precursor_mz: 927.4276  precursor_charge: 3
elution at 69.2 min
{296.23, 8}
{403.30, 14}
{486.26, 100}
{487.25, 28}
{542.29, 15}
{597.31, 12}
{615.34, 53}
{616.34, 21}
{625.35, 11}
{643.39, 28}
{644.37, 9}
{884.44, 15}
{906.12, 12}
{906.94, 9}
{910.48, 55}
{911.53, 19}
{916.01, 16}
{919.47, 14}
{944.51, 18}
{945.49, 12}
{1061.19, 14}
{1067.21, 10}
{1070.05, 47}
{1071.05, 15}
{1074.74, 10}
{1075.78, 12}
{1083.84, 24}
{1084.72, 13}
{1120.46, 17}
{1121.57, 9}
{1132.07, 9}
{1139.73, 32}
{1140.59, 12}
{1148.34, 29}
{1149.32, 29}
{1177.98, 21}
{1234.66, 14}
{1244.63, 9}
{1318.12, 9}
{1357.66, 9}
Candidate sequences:
* LTVIDTPGFGDQINNENC(triox)WEPIEK	0.35
Observed mass: 2779.261 Da
Fragment annotation:
{296.23, 8} (b3-H2O)
{403.30, 14} (?)
{486.26, 100} (y4)
{487.25, 28} (y4 isotope)
{542.29, 15} (b5)
{597.31, 12} (y5-H2O)
{615.34, 53} (y5)
{616.34, 21} (y5 isotope)
{625.35, 11} (b6-H2O)
{643.39, 28} (b6)
{644.37, 9} (b6 isotope)
{884.44, 15} (?)
{906.12, 12} (b17-H2O++)
{906.94, 9} (?)
{910.48, 55} (?)
{911.53, 19} (?)
{916.01, 16} (?)
{919.47, 14} (?)
{944.51, 18} (b9)
{945.49, 12} (b9 isotope)
{1061.19, 14} (?)
{1067.21, 10} (?)
{1070.05, 47} (?)
{1071.05, 15} (?)
{1074.74, 10} (?)
{1075.78, 12} (?)
{1083.84, 24} (b19++)
{1084.72, 13} (?)
{1120.46, 17} (y19++)
{1121.57, 9} (?)
{1132.07, 9} (?)
{1139.73, 32} (?)
{1140.59, 12} (?)
{1148.34, 29} (b20++)
{1149.32, 29} (?)
{1177.98, 21} (y20++)
{1234.66, 14} (?)
{1244.63, 9} (b12)
{1318.12, 9} (?)
{1357.66, 9} (b13)

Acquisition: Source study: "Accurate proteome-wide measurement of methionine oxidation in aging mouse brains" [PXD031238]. Organism of origin: Mus musculus. Conditions of this sample: strain: C57BL/6; material: brain cortex. Enzyme used for proteolysis: trypsin. The instrument was Orbitrap Fusion Lumos, and the fragmentation method was CID. Fragments were measured at unit resolution, so match them within 0.5 m/z.